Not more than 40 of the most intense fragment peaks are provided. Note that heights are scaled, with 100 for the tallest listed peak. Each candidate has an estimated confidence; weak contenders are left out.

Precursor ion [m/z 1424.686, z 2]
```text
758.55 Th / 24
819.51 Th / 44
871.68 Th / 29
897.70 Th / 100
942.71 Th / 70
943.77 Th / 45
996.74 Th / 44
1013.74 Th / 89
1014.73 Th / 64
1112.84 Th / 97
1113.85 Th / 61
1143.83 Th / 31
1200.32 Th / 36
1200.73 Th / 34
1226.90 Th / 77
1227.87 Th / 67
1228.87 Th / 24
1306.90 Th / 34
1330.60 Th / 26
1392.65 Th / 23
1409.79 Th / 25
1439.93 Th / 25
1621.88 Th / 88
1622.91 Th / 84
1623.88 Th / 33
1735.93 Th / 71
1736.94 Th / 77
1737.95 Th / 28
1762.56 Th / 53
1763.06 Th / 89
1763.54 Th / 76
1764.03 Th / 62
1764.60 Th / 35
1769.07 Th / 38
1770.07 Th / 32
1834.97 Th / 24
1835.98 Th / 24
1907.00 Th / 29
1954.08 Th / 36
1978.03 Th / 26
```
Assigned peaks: y(7) 819.51, y(12) 1409.79, y(14) 1621.88, y(15) 1736.94, y(16) 1835.98, y(17) 1907.00, y(18) 1978.03, b(4) 758.55, b(5) 871.68, b(6) 942.71, b(7) 1013.74, b(8) 1112.84, b(11) 1439.93, b(10)-H2O 1306.90, b(14)-H2O 1769.07, b(6) M+1 943.77, b(7) M+1 1014.73, b(8) M+1 1113.85, y(14) M+1 1622.91, y(15) M+1 1737.95, b(14)-H2O M+1 1770.07
Best match: (tmt)-FFFSLAAVN(deam)PN(deam)FTVQDNEDNTAR (80%)

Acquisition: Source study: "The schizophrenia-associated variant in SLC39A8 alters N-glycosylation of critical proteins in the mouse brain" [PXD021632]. The biological material was derived from Mus musculus. The study asks whether the schizophrenia-associated A391T variant of the manganese transporter SLC39A8 changes protein N-glycosylation in the brain, using homozygous knock-in mice compared with wild type. Cortex N-glycopeptides from several mice were enriched, TMT-labelled, pooled and fractionated by high-pH reversed phase. These runs are fractions of one multiplexed pool. The digest was prepared with trypsin. Recorded with CID fragmentation (instrument: Orbitrap Fusion Lumos). Low-resolution MS/MS; allow 0.5 m/z on fragment masses.